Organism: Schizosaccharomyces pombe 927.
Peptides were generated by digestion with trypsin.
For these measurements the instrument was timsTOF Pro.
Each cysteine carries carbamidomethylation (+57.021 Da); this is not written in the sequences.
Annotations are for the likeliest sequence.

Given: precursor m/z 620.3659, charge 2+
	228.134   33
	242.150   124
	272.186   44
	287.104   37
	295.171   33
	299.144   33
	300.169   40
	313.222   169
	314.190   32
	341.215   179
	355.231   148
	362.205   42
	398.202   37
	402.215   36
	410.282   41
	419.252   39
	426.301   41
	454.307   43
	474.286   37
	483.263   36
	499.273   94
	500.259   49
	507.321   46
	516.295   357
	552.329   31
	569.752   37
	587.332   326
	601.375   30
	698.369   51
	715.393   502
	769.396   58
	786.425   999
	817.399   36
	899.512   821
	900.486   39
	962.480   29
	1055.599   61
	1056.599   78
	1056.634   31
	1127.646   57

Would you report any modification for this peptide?
Negative.

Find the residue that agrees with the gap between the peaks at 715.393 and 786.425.
gap=71.032; residue=alanine (A); residue mass=71.037

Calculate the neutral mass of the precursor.
1238.717 Da, i.e. (m/z − 1.00728) × 2.

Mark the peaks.
y4 (516.295), y5 (587.332), y6 (715.393), y7 (786.425), y8 (899.512), y10 (1055.599), b3 (242.150), b4 (341.215), b5 (454.307), y3-NH3 (402.215), y4-NH3 (499.273), y6-NH3 (698.369), y7-NH3 (769.396), b6-H2O (507.321), a4 (313.222), internal AGV (228.134), y10 13C (1056.599)

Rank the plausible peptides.
LAGVIAQAPMLR, 99%

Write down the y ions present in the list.
y4, y5, y6, y7, y8 and y10.